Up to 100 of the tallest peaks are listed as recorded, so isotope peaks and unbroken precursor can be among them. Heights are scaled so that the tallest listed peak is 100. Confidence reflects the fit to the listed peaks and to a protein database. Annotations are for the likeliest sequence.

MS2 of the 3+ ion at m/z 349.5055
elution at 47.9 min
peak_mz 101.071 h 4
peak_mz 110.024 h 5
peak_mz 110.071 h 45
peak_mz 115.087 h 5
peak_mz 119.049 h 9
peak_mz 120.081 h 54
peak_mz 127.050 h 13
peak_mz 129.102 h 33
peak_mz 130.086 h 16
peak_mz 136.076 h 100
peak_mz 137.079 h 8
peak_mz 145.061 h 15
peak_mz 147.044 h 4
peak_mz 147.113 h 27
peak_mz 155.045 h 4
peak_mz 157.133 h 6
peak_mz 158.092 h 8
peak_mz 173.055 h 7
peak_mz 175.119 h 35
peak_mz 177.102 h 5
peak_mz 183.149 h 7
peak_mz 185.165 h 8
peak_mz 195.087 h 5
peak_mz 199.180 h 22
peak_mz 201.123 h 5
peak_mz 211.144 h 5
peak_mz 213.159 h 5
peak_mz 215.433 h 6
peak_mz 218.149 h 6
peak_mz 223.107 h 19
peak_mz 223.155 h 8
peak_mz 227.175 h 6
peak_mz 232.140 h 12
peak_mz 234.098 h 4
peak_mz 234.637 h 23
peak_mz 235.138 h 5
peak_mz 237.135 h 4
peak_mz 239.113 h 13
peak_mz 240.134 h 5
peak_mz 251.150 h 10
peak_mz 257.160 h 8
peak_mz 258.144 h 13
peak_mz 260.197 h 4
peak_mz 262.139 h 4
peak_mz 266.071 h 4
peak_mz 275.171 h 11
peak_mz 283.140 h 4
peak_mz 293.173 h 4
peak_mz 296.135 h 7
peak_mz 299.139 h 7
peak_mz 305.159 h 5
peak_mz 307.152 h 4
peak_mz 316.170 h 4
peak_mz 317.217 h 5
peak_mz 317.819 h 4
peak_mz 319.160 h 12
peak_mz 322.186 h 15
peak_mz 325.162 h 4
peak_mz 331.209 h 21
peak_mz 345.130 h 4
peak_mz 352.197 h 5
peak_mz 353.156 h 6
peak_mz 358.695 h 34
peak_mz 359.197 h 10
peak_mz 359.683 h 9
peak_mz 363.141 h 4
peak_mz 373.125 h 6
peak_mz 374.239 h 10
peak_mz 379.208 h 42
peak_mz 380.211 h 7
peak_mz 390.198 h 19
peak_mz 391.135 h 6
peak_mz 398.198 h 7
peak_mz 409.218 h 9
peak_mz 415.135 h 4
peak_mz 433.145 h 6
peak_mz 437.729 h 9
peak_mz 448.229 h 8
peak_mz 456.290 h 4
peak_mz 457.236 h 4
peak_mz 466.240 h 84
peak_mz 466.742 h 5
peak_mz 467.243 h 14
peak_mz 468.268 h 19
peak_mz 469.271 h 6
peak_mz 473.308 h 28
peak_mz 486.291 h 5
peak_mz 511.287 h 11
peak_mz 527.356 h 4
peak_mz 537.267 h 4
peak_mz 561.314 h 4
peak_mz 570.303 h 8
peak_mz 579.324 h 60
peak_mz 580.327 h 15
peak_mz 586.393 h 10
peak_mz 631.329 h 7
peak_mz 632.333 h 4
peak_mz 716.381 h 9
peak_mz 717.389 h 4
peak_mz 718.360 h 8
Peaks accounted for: 110.071 is immonium H; 120.081 is immonium F; 145.061 is a(2)+; 155.045 is b(2)-H2O+; 158.092 is y(1)-NH3+; 173.055 is b(2)+; 175.119 is y(1)+; 240.134 is internal LSG-H2O; 258.144 is internal LSG; 296.135 is internal GTH; 305.159 is y(2)-NH3+; 322.186 is y(2)+; 352.197 is internal THL; 353.156 is internal GGTH; 358.695 is y(6)++; 359.197 is y(6)++ M+1; 379.208 is y(3)+; 380.211 is y(3)+ M+1; 409.218 is y(7)++; 437.729 is y(8)++; 448.229 is y(4)-H2O+; 457.236 is y(9)-H2O++; 466.240 is y(4)+; 467.243 is y(4)+ M+1; 561.314 is y(5)-H2O+; 579.324 is y(5)+; 580.327 is y(5)+ M+1; 716.381 is y(6)+; 717.389 is y(6)+ M+1
Rank 1: DGGTHLSGFR
Conf.: 99%
Elemental formula: C44H67N15O15; Calculated mass: 1045.4941 Da; Explained intensity: 43%; Bond coverage: 8 of 9; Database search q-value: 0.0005; Order not fixed by the main ion series: D1-G2

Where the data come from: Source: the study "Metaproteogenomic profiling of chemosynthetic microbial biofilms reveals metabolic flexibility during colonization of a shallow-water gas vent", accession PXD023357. Recorded for this sample: organism: microbial mat metagenome (Epsilon- and Gammaproteobacteria); material: filamentous microbial biofilm; setting: shallow-water marine gas vent, about 3 m depth; extract: total protein, Laemmli buffer and urea, in-gel trypsin digest; method: label-free nanoLC-MS/MS, C18, Q Exactive HF, data-dependent acquisition. enzyme=trypsin.